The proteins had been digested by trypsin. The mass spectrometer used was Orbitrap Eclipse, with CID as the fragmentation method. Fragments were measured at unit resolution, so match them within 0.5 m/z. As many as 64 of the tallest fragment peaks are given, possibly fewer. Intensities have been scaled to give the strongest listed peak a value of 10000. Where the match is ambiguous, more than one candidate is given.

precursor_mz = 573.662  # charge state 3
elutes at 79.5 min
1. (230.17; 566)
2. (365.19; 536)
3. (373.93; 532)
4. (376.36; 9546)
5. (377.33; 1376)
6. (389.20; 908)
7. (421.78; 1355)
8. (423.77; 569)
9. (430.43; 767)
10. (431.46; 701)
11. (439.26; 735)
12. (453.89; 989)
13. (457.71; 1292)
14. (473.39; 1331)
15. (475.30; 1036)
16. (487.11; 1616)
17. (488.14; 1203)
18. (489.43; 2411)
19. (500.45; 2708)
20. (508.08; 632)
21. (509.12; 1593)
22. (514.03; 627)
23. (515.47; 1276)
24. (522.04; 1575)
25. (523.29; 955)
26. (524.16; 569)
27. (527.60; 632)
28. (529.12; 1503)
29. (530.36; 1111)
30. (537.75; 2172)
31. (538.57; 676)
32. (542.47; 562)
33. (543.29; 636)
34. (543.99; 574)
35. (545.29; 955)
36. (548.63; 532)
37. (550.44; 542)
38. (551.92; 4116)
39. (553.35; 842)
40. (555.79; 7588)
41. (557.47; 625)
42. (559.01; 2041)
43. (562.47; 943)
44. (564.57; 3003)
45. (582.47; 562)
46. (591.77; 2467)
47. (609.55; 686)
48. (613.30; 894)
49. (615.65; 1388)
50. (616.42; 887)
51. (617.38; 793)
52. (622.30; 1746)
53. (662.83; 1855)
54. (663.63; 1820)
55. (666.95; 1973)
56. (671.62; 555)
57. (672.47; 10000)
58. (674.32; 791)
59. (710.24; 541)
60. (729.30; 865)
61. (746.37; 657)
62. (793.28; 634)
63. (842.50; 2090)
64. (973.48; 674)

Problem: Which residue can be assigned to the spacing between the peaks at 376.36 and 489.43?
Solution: The separation is 113.07, consistent with leucine or isoleucine (L/I) at residue mass 113.08.

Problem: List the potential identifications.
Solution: (tmt)-AEVEAIMEQLK(tmt)
Match probability: 0.99

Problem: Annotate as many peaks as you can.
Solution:
b5 2+	365.19
y4 2+	373.93
y1	376.36
y1 isotope	377.33
b6 2+	421.78
y5 2+	439.26
y2	489.43
b8 2+	551.92
b10 2+	672.47
y10 2+	710.24
b5	729.30
y4	746.37
b6	842.50
b7	973.48

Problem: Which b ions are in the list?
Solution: b5, b6, b7, b8 and b10.

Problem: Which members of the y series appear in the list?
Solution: y1, y2, y4, y5 and y10.

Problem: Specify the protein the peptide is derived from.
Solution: Outer dense fiber protein 2 (Odf2, A3KGV1), residues 379 to 389 (shared; other genes: 1).

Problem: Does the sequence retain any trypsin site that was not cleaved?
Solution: No.